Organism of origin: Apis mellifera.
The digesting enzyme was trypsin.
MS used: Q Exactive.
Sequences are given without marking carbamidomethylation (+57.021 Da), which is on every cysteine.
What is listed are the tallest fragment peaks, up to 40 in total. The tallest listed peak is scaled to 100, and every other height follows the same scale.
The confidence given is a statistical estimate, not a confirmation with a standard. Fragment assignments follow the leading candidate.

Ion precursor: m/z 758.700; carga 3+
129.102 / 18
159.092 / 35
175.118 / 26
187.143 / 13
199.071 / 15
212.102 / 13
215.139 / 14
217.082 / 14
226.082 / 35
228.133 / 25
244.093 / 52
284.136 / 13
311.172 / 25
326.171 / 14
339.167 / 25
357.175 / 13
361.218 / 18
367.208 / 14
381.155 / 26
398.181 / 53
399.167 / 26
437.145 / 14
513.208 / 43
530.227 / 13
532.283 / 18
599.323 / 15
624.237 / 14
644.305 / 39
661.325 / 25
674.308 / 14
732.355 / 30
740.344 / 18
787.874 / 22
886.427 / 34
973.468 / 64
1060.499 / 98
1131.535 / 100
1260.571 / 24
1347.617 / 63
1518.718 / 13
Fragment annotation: 175.118 [y1], 187.143 [internal TL-28], 199.071 [internal SE-18], 215.139 [internal TL], 217.082 [internal SE], 226.082 [b2-18], 228.133 [internal NL], 244.093 [b2], 339.167 [b3-18], 357.175 [b3], 361.218 [y3], 599.323 [y5], 674.308 [y13^2+], 740.344 [b7-17], 787.874 [y16^2+], 886.427 [y8], 973.468 [y9], 1060.499 [y10], 1131.535 [y11], 1260.571 [y12], 1347.617 [y13]
Sequence: ENLETLGGISEASSEGTTHSVR - confident
PTMs: none; Calculated mass: 2273.0771 Da; From protein: Plastin-2 isoform X1 (408694, A0A7M7IE36); Residues: 103-124; Species: Apis mellifera; Order not shown by the fragments: E1-N2, E4-L6, G7-I9, E15-T17, T18-H19, S20-V21